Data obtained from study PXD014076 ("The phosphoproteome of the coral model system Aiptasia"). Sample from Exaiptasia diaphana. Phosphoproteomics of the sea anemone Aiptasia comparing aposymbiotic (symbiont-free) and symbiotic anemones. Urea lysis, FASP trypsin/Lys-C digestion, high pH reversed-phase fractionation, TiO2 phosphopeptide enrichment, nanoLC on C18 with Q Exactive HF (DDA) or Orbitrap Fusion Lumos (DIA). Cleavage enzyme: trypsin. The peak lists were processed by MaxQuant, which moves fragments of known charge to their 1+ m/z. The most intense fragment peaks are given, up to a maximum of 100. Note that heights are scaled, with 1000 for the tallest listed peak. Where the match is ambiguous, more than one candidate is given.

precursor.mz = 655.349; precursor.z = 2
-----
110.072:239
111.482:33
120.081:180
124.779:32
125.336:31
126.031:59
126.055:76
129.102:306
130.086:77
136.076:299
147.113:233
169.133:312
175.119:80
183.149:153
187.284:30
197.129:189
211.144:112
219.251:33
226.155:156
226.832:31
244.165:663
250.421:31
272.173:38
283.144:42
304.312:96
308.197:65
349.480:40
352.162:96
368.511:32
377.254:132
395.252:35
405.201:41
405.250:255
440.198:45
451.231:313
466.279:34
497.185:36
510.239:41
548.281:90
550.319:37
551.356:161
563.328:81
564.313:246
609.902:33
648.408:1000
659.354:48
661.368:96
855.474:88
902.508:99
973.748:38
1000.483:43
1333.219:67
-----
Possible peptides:
1. IPVGGGT[+79.9663]PPPIPK, 0.99
Molecular formula: C58H97N14O18P; Theoretical neutral mass: 1308.6843 Da; Intensity explained: 62%; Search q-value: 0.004
Peak annotations: 147.113 is y1, 244.165 is y2, 551.356 is y5, 648.408 is y6, 1000.483 is y10, 211.144 is b2, 129.102 is y1-H2O, 130.086 is y1-NH3, 226.155 is y2-H2O, 902.508 is y10-H3PO4, 564.313 is b7-H3PO4, 661.368 is b8-H3PO4, 855.474 is b10-H3PO4, 183.149 is a2, 169.133 is internal PV-CO, 197.129 is internal PV, 308.197 is internal PPI, 405.250 is internal PPPI